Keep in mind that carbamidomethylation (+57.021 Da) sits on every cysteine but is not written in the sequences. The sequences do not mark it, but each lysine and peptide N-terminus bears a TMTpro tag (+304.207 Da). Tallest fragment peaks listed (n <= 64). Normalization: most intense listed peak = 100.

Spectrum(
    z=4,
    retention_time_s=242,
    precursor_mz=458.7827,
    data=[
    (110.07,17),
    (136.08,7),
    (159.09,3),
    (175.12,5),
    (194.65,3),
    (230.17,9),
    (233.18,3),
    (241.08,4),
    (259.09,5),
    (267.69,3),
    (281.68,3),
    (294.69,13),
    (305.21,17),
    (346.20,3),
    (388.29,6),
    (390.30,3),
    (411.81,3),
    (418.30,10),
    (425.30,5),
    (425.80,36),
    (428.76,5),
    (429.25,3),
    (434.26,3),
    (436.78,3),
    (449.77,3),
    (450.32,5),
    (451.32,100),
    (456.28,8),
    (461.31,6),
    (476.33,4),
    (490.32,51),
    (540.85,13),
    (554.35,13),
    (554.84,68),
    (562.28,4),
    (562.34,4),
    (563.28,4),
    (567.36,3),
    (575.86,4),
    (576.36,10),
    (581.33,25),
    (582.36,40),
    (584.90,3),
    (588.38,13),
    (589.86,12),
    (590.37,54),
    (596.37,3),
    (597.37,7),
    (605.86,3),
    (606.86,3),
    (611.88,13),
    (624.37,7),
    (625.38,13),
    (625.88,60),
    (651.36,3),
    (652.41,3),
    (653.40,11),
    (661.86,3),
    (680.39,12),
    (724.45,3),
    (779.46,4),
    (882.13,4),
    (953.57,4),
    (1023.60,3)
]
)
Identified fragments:
241.08 → int. EE-H2O
259.09 → int. EE
305.21 → tag ion
390.30 → a1
418.30 → b1
425.80 → b2²⁺
451.32 → y1
490.32 → b3²⁺
554.84 → b4²⁺
582.36 → y2
590.37 → b5²⁺
625.88 → b6²⁺
653.40 → y3
Putative IDs: {"LKEEAAMK": "secure, 99%"}
Molecular formula: C63[13C]21H145N13[15N]6O22S
Share of listed intensity explained: 59%
Backbone bonds with an ion: 7 of 7
Protein match: Protein FAM162A (FAM162A, Q96A26)

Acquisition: The biological material was derived from Homo sapiens. Sample details: run type: fraction series; material: spinal cord tissue; extract: high-pH reversed-phase peptide fraction; fraction: 06. Digestion of the proteins employed trypsin. How were the spectra acquired? On Orbitrap Astral, using HCD.